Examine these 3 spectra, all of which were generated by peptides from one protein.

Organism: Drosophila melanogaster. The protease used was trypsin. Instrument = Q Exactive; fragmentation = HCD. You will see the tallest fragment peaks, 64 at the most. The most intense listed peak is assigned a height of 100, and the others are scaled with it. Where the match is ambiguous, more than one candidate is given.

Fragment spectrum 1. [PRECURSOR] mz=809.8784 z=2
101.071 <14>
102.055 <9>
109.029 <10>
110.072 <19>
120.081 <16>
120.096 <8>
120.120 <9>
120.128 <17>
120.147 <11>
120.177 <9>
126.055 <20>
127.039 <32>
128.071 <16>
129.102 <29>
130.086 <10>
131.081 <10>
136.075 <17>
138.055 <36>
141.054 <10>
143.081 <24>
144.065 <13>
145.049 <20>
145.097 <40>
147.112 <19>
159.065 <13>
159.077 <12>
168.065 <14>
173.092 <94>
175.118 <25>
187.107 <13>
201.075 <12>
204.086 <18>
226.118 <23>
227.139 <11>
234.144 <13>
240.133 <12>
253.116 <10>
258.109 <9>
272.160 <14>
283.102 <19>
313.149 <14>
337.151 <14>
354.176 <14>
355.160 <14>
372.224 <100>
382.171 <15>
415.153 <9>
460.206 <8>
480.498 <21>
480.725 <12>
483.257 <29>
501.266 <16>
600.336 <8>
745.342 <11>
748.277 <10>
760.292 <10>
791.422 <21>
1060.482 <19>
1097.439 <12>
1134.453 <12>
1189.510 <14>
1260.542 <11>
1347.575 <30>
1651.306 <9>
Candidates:
  TAVSAEN[+0.9840]SEEVEPQK: fairly high
Interpreted peaks: [(101.071, "immonium Q"), (102.055, "immonium E"), (129.102, "y_1-H2O"), (130.086, "y_1-NH3"), (145.097, "a_2"), (147.112, "y_1"), (173.092, "b_2"), (272.160, "b_3"), (337.151, "internal EPQ-H2O"), (355.160, "internal EPQ"), (372.224, "y_3"), (483.257, "y_4-H2O"), (501.266, "y_4"), (600.336, "y_5"), (1060.482, "y_9"), (1189.510, "y_10")]

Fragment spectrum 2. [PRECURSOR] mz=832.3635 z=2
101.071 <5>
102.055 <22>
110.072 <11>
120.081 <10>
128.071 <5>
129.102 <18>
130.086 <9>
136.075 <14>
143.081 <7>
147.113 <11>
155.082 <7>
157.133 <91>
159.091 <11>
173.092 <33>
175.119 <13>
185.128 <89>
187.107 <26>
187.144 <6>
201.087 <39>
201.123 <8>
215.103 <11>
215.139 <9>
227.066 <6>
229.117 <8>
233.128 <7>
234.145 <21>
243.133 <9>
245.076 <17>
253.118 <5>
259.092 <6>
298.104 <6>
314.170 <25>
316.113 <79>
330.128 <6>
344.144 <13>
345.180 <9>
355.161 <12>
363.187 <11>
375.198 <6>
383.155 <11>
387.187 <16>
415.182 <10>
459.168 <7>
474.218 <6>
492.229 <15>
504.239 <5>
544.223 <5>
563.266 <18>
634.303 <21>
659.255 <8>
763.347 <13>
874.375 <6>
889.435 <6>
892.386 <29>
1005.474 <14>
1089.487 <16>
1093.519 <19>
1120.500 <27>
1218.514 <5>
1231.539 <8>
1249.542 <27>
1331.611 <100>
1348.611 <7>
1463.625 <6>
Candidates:
  AEDVEDIEEAAEESK: high
Interpreted peaks: [(102.055, "immonium E"), (129.102, "y_1-H2O"), (130.086, "y_1-NH3"), (143.081, "internal AA"), (147.113, "y_1"), (173.092, "a_2"), (187.107, "internal DV-CO"), (201.087, "b_2"), (201.123, "internal VE-CO"), (215.103, "internal DV"), (215.139, "internal IE-CO"), (227.066, "internal ED-H2O"), (229.117, "internal VE"), (234.145, "y_2"), (243.133, "internal IE"), (245.076, "internal ED"), (259.092, "internal EE"), (298.104, "b_3-H2O"), (316.113, "b_3"), (330.128, "internal EEA"), (344.144, "internal EDV"), (345.180, "y_3-H2O"), (363.187, "y_3"), (387.187, "a_4"), (415.182, "b_4"), (474.218, "y_4-H2O"), (492.229, "y_4"), (544.223, "b_5"), (563.266, "y_5"), (634.303, "y_6"), (659.255, "b_6"), (763.347, "y_7"), (874.375, "y_8-H2O"), (892.386, "y_8"), (1005.474, "y_9"), (1120.500, "y_10"), (1231.539, "y_11-H2O"), (1249.542, "y_11"), (1348.611, "y_12"), (1463.625, "y_13")]

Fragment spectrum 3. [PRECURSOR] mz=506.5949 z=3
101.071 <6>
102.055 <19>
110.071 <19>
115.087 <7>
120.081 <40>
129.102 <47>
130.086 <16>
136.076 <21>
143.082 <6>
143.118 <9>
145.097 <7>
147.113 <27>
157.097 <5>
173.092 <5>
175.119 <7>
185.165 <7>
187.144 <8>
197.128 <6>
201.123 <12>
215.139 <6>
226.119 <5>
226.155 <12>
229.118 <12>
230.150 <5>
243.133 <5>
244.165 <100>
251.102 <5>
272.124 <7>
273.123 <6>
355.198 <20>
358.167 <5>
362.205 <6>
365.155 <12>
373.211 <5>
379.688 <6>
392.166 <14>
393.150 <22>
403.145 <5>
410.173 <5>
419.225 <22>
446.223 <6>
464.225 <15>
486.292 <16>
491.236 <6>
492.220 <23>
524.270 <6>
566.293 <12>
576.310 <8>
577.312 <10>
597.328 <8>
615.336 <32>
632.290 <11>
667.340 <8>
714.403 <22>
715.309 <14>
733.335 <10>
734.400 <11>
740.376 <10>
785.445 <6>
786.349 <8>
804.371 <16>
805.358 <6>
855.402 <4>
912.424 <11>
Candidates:
  KTTN[+0.9840]GETAVELEPK: fairly high
Interpreted peaks: [(102.055, "immonium E"), (129.102, "y_1-H2O"), (130.086, "y_1-NH3"), (147.113, "y_1"), (157.097, "b_3-H2O++"), (226.155, "y_2-H2O"), (230.150, "b_2"), (244.165, "y_2"), (355.198, "y_3-H2O"), (358.167, "b_7-H2O++"), (373.211, "y_3"), (403.145, "internal TN[+0.9840]GE"), (446.223, "b_4"), (486.292, "y_4"), (597.328, "y_5-H2O"), (615.336, "y_5"), (632.290, "b_6"), (714.403, "y_6"), (733.335, "b_7"), (785.445, "y_7"), (804.371, "b_8")]

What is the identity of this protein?
Recombination repair protein 1 (Rrp1, P27864).

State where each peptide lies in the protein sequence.
TAVSAENSEEVEPQK (57-71), KTTNGETAVELEPK (288-301), AEDVEDIEEAAEESK (358-372).

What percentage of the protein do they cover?
Coverage 6% (44/679 residues).